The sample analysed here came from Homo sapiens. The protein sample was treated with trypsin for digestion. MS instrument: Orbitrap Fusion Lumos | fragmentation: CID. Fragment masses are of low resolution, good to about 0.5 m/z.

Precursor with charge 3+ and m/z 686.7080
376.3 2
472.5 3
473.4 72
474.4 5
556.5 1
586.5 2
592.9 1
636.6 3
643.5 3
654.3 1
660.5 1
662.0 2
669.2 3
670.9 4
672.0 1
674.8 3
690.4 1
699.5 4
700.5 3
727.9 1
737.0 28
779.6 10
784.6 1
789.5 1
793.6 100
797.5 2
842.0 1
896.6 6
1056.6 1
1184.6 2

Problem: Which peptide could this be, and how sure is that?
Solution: [+229.1629]-YYLQVC[+57.0215]QSSGGIPK[+229.1629]
Chance of being right: 0.99
Alternatives: nothing close

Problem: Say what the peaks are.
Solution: 376.3 -> y1 +K[+229.1629], 473.4 -> y2 +P, 586.5 -> y3 +I, 643.5 -> y4 +G, 797.5 -> b4, 896.6 -> b5 +V, 1056.6 -> b6 +C[+57.0215], 1184.6 -> b7 +Q, 636.6 -> b8^2 +S, 737.0 -> b11^2 +SGG, 793.6 -> b12^2 +I, 779.6 -> b4-18, 670.9 -> b9-18^2, 699.5 -> b10-18^2, 474.4 -> y2 13C